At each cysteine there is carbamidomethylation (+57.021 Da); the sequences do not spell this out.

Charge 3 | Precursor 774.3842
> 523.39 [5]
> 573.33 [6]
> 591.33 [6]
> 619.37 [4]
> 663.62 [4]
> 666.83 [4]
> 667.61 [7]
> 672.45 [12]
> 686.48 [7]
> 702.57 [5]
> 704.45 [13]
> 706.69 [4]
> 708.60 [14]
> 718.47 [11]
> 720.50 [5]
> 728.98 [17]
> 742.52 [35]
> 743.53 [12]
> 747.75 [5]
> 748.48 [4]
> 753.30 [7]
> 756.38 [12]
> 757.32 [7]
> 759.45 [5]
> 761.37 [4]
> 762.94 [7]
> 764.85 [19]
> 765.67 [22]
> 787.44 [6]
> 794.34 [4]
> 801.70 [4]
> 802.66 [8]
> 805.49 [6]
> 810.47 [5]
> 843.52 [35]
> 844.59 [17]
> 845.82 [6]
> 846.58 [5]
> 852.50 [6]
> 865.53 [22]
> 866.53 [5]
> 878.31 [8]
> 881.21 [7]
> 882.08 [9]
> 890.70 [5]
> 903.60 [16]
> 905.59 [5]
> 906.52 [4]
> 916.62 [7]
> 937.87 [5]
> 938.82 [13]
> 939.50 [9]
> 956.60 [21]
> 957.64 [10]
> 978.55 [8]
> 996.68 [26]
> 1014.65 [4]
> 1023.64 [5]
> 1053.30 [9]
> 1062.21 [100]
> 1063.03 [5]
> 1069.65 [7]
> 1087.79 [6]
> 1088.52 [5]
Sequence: VVMDADANRDQQLFVETLEK
Probability: 0.99
Lower-ranked matches: n/a
Modifications: none | Calculated mass: 2320.1369 Da | Share of listed intensity explained: 38% | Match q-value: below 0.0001 | Precursor neutral mass: 2320.131 Da | Residues the ladder does not order: D6-Q12, E16-K20
Peak labels:
> 523.39 [5] <?>
> 573.33 [6] <?>
> 591.33 [6] <?>
> 619.37 [4] <y5>
> 663.62 [4] <?>
> 666.83 [4] <?>
> 667.61 [7] <?>
> 672.45 [12] <b12^2+>
> 686.48 [7] <?>
> 702.57 [5] <?>
> 704.45 [13] <?>
> 706.69 [4] <?>
> 708.60 [14] <y18^3+>
> 718.47 [11] <y6>
> 720.50 [5] <?>
> 728.98 [17] <b13^2+>
> 742.52 [35] <?>
> 743.53 [12] <?>
> 747.75 [5] <?>
> 748.48 [4] <?>
> 753.30 [7] <?>
> 756.38 [12] <?>
> 757.32 [7] <?>
> 759.45 [5] <?>
> 761.37 [4] <?>
> 762.94 [7] <?>
> 764.85 [19] <?>
> 765.67 [22] <?>
> 787.44 [6] <?>
> 794.34 [4] <?>
> 801.70 [4] <?>
> 802.66 [8] <b14^2+>
> 805.49 [6] <?>
> 810.47 [5] <?>
> 843.52 [35] <?>
> 844.59 [17] <?>
> 845.82 [6] <?>
> 846.58 [5] <?>
> 852.50 [6] <?>
> 865.53 [22] <y7>
> 866.53 [5] <y7 isotope>
> 878.31 [8] <?>
> 881.21 [7] <?>
> 882.08 [9] <?>
> 890.70 [5] <?>
> 903.60 [16] <y15^2+>
> 905.59 [5] <?>
> 906.52 [4] <?>
> 916.62 [7] <?>
> 937.87 [5] <?>
> 938.82 [13] <y16^2+>
> 939.50 [9] <?>
> 956.60 [21] <?>
> 957.64 [10] <?>
> 978.55 [8] <y8>
> 996.68 [26] <y17^2+>
> 1014.65 [4] <?>
> 1023.64 [5] <?>
> 1053.30 [9] <?>
> 1062.21 [100] <y18^2+>
> 1063.03 [5] <?>
> 1069.65 [7] <?>
> 1087.79 [6] <?>
> 1088.52 [5] <?>

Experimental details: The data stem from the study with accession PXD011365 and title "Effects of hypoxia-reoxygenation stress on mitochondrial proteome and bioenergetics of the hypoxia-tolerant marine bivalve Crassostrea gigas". Taxon: Magallana gigas. Recorded for this sample: material: gill mitochondria; extract: phosphoprotein-enriched mitochondrial proteins. The digesting enzyme was trypsin. Fragment tolerance: 0.5 m/z.